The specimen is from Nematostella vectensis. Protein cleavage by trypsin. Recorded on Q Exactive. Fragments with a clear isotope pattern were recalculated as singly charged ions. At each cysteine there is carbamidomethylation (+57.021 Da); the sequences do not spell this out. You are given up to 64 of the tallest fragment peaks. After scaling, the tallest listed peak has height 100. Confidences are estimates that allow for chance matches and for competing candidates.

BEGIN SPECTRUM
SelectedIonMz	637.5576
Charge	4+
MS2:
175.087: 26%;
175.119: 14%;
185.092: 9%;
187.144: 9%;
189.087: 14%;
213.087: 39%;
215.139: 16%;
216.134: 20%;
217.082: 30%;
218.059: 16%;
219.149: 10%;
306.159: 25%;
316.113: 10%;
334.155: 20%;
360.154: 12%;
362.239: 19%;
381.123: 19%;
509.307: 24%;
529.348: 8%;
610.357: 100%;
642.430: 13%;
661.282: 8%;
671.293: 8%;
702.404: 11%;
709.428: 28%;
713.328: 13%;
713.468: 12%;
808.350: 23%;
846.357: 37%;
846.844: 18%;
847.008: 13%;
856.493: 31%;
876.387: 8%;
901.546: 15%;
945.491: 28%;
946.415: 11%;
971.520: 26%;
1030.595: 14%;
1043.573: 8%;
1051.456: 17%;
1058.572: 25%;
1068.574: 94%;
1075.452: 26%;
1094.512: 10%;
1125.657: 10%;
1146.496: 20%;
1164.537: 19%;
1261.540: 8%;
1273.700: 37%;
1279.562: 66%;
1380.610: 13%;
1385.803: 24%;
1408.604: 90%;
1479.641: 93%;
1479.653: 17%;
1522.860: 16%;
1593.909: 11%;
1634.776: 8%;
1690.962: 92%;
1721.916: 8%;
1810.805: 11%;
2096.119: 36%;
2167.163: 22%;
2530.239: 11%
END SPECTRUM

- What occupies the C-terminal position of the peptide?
  K, that is, lysine.

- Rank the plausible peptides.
  FWAHEHWGLDEAPDFVTFSKK
Probability correct: 99%
Other possibilities: none

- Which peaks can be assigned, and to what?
  362.239 (y3+ +SKK), 509.307 (y4+ +F), 610.357 (y5+ +T), 709.428 (y6+ +V), 856.493 (y7+ +F), 971.520 (y8+ +D), 1068.574 (y9+ +P), 334.155 (b2+ +FW), 671.293 (b5+ +AHE), 808.350 (b6+ +H), 1051.456 (b8+ +WG), 1164.537 (b9+ +L), 1279.562 (b10+ +D), 1408.604 (b11+ +E), 1479.641 (b12+ +A), 846.357 (b14++ +PD), 306.159 (a2+), 1380.610 (a11+), 185.092 (int PD-CO), 213.087 (int PD), 216.134 (int SK), 316.113 (int DEA), 360.154 (int PDF)

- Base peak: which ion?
  It is y5+ at m/z 610.357: the last 5 residues (TFSKK), charge 1+.

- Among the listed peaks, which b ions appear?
  b2, b5, b6, b8, b9, b10, b11, b12 and b14.